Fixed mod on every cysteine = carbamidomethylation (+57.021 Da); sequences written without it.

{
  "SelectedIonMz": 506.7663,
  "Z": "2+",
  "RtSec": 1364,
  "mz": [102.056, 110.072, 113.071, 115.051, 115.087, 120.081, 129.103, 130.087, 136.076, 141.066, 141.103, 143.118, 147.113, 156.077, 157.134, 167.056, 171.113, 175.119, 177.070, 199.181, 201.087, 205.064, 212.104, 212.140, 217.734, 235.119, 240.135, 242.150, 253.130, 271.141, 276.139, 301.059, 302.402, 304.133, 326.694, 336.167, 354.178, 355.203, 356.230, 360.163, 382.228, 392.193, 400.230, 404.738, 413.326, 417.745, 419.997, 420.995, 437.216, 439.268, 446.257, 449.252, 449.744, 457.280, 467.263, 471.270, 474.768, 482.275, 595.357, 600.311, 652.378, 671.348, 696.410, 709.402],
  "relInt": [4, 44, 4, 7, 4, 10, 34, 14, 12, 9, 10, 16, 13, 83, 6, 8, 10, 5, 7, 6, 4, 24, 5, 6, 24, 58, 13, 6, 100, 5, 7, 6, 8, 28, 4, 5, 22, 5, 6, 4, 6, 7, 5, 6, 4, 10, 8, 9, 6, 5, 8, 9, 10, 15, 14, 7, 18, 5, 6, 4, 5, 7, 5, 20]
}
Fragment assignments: 156.077 is y1 +H | 253.130 is y2 +P | 354.178 is y3 +T | 467.263 is y4 +L | 709.402 is y5 +K[GG] | 355.203 is y5(2+) | 404.738 is y6(2+) +V | 205.064 is b2 +M[Oxidation]G | 304.133 is b3 +V | 235.119 is y2-18 | 336.167 is y3-18 | 449.252 is y4-18 | 141.066 is b2-64 | 240.135 is b3-64 | 482.275 is b4-64 | 595.357 is b5-64 | 696.410 is b6-64 | 177.070 is a2 | 276.139 is a3 | 474.768 is precursor-64(2+) | 356.230 is int. K[GG]L | 439.268 is int. K[GG]LT-18 | 457.280 is int. K[GG]LT | 110.072 is imm(H)
Proposed peptide: M[Oxidation]GVK[GG]LTPH
Chance of being right: 0.99
Close rivals: none in contention
Calculated monoisotopic mass: 1011.5172 Da | Error: +0.9 ppm | Bond coverage: 6 of 7 | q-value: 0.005 | Organism: Homo sapiens | Precursor neutral mass: 1011.518 Da | Peptide ends: one end was not made by the enzyme

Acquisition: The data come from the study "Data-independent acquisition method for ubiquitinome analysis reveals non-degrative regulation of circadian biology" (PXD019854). The sample was obtained from Homo sapiens. The sample: strain: U2OS; material: cells; treatment: MG132 (proteasome inhibitor); dose: 10 µM; time: 4 h; medium: DMEM with 10% fetal bovine serum; extract: diGly (K-ε-GG) antibody enrichment; fraction: pool P1. Peptides were generated by digestion with trypsin. The instrument in this experiment was Q Exactive; ions were fragmented by HCD.